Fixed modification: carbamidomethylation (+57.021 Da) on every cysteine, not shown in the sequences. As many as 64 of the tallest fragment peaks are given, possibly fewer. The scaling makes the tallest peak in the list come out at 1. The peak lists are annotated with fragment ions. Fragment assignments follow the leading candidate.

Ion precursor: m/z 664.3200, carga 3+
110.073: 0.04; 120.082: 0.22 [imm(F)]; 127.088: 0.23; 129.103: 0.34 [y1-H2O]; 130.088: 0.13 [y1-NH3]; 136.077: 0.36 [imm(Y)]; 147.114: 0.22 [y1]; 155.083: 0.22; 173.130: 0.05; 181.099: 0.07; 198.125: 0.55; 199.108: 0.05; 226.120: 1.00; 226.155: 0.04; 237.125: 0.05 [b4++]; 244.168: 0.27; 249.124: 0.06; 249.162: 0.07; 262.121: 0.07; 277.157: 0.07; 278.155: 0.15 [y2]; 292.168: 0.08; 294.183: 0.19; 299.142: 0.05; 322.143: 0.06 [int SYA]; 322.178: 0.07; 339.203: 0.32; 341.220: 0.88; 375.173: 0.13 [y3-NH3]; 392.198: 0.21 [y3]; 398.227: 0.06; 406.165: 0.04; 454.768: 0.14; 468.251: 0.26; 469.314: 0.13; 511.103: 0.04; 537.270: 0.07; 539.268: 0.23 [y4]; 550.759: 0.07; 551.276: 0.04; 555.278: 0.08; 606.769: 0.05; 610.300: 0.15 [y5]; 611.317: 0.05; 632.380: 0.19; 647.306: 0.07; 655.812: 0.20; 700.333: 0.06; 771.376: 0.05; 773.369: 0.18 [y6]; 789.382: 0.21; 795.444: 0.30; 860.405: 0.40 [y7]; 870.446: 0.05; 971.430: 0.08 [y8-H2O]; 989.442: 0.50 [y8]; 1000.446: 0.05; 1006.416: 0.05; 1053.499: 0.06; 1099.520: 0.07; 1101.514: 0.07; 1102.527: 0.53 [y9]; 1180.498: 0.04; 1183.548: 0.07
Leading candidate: [+43.0058]-DKVSSKNSLESYAFNMK
Confidence in the match: 0.85
Modified residues: carbamylation on the N-terminus
Precursor error: -4.2 ppm
Share of listed intensity explained: 36%
From protein: Heat shock cognate 71 kDa protein (HSPA8, P11142)
Position in protein: 534-550
Protein's organism: Homo sapiens

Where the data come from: Sample organism: Homo sapiens. The peptides come from proteins digested with trypsin. The data were collected using HCD fragmentation.